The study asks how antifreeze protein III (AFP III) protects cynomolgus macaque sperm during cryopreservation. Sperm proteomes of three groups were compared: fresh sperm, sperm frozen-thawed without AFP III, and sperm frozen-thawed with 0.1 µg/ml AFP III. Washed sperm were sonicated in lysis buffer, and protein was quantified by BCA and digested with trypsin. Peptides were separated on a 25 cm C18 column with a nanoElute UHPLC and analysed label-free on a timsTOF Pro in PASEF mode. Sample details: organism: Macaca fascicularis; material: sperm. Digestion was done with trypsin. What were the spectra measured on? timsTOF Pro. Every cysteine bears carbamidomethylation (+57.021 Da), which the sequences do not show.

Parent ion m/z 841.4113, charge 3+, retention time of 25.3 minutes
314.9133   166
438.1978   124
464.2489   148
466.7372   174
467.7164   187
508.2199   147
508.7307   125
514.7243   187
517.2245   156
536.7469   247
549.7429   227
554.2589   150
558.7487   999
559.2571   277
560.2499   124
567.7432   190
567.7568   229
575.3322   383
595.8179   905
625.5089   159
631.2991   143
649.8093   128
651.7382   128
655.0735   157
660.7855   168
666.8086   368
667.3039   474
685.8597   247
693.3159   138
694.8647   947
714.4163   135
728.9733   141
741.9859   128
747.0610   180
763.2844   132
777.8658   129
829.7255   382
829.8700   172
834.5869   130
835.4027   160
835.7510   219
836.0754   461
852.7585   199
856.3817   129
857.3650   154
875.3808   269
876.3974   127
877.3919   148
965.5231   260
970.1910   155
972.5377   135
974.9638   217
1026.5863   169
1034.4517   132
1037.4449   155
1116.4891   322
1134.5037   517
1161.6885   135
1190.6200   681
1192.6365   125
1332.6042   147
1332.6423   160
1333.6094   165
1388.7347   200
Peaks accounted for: 575.3322 = y5+; 965.5231 = y8+ +YQV; 1190.6200 = y10+ +PQ; 595.8179 = y10++; 1388.7347 = y12+ +PT; 694.8647 = y12++; 560.2499 = b5+; 875.3808 = b8+ +ESV; 438.1978 = b8++; 517.2245 = b10++ +GT; 1134.5037 = b11+ +T; 567.7568 = b11++; 1332.6042 = b13+ +PT; 666.8086 = b13++; 685.8597 = y12-H2O++; 508.2199 = b10-H2O++; 1116.4891 = b11-H2O+; 558.7487 = b11-H2O++; 835.4027 = parent-H2O+++; 1333.6094 = b13+ isotope
Proposed sequence: SHPHTESVGTTPTPQYQVIESVK [90%]
Elemental formula: C110H172N30O38
Calculated mass: 2521.2449 Da
Precursor error: -13.0 ppm
Share of listed intensity explained: 48%
Bonds covered: 7 of 22
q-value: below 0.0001
Precursor neutral mass: 2521.212 Da
Residues whose order the peaks leave open: S1-T5, E6-V8, G9-T10, P12-T13, P14-Q15, Y16-V18, I19-K23